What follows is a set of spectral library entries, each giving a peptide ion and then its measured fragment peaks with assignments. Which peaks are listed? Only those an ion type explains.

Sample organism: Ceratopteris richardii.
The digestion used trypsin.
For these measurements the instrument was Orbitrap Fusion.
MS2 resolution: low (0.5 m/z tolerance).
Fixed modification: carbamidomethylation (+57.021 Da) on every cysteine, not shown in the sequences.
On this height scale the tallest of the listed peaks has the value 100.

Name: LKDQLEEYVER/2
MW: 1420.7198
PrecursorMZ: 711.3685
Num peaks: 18
357.31 14 b3+
485.16 10 b4+
566.32 18 y4+
590.96 28 y9++
598.41 14 b5+
655.30 45 y10++
695.27 23 y5+
696.27 11 y5+ isotope
702.52 68 prec-H2O++
824.16 40 y6+
825.26 12 y6+ isotope
937.47 28 y7+
938.53 15 y7+ isotope
1019.50 11 b8+
1047.46 10 y8-H2O+
1065.37 22 y8+
1180.52 100 y9+
1181.53 65 y9+ isotope
How sure: 99%

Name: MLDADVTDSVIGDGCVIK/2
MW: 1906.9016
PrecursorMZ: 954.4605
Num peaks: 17
645.29 15 b6+
691.36 15 y6+
748.36 93 y7+
749.34 22 y7+ isotope
833.39 13 a8+
844.46 13 y8-NH3+
861.36 100 b8+ or y8+
1047.44 48 b10+ or y10+
1160.41 37 b11+
1161.49 23 b11+ isotope
1162.54 49 y11+
1263.57 71 y12+
1264.53 19 y12+ isotope
1332.55 15 b13+
1362.72 16 y13+
1477.73 13 y14+
1478.78 12 y14+ isotope
How sure: 99%